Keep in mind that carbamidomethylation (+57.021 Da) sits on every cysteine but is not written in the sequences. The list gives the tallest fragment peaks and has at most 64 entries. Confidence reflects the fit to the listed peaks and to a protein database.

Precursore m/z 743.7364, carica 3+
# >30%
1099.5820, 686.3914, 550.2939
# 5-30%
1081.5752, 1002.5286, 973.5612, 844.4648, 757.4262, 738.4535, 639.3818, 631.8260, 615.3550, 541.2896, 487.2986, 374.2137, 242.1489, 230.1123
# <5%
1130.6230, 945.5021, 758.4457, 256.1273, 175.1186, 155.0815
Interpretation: GILQQVVTQYPGTSAAQLAQR, probability 0.99
Mods: none | Molecular formula: C97H161N29O31 | Calculated mass: 2228.1913 Da | Bond coverage: 13 of 20 | Source protein: Cell division coordinator CpoB (cpoB, P0A130) | Location: 243-263 | Taxon: Pseudomonas putida | Neutral mass: 2228.187 Da
Fragment ions: 1099.5820 y(11); 550.2939 y(11)^2+; 686.3914 y(6); 844.4648 y(8); 1002.5286 y(10); 541.2896 y(11)-H2O^2+; 757.4262 y(7); 615.3550 y(5); 230.1123 int TQ; 1081.5752 y(11)-H2O; 374.2137 y(3); 487.2986 y(4); 631.8260 y(12)^2+; 639.3818 b(6); 242.1489 int LQ; 738.4535 b(7); 945.5021 y(9); 175.1186 y(1); 1130.6230 b(10); 256.1273 int PGT; 155.0815 int PG

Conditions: Sample origin: Pseudomonas putida KT2440. Recorded for this sample: strain: PaW85 (KT2440 isogenic); material: whole cells; genotype: wild type; medium: M9 glucose + casamino acids; time: mid-log phase. The protease here was trypsin. Instrument | LTQ Orbitrap XL.